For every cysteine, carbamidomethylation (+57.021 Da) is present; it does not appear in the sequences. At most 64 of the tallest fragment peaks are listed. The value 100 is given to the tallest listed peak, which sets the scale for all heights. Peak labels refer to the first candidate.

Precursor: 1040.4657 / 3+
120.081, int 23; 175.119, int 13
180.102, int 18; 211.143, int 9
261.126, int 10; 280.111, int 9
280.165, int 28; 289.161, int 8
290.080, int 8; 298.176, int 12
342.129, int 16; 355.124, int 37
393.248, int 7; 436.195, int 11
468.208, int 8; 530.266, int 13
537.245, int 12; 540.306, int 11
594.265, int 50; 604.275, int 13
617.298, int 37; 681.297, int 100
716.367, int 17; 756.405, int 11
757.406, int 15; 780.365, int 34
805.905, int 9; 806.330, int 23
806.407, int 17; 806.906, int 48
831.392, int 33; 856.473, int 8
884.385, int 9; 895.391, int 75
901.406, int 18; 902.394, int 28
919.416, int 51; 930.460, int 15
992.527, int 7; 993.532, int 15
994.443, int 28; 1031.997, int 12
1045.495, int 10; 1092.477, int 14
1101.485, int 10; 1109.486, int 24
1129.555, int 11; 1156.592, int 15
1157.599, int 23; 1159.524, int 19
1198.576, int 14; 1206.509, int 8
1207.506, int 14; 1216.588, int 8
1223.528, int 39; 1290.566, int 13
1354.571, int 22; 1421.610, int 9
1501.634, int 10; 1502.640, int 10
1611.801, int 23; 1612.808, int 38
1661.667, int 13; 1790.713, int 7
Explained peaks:
175.119 → y1+ +R
289.161 → y2+ +N
436.195 → y3+ +M(+15.99)
537.245 → y4+ +T
594.265 → y5+ +G
681.297 → y6+ +S
780.365 → y7+ +V
895.391 → y8+ +D
1109.486 → y10+ +DV
1223.528 → y11+ +N
1354.571 → y12+ +M
1501.634 → y13+ +F
1661.667 → y14+ +C
1790.713 → y15+ +E
261.126 → b2+ +LM(+15.99)
604.275 → b6+
806.330 → b8+ +SD
919.416 → b9+ +L
1129.555 → b11+ +PL
1216.588 → b12+ +S
530.266 → y5-CH4SO+
617.298 → y6-CH4SO+
716.367 → y7-CH4SO+
831.392 → y8-CH4SO+
930.460 → y9-CH4SO+
1045.495 → y10-CH4SO+
1159.524 → y11-CH4SO+
1206.509 → y11-NH3+
1290.566 → y12-CH4SO+
1421.610 → y26-NH3++
901.406 → b9-H2O+
902.394 → b9-NH3+
1198.576 → b12-H2O+
211.143 → internal LP
280.165 → internal PLS-H2O
290.080 → internal EC
298.176 → internal PLS
120.081 → imm(F)
1502.640 → y13+ M+1
Best candidate: LM(+15.99)SANASDLPLSIECFMNDVDVSGTM(+15.99)NR (confident)
Protein's organism: Homo sapiens | Measured neutral mass: 3118.375 Da | Order not shown by the fragments: L1-M2, S3-A6, S7-D8, P10-L11, D19-V20

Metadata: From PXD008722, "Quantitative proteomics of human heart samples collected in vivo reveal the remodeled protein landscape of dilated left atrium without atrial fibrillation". Organism of origin: Homo sapiens. Recorded for this sample: material: right atrium biopsy; clinical group: mitral valve regurgitation; fraction: 3. Proteins were proteolysed with trypsin. The spectra come from Q Exactive, and fragmentation was by HCD.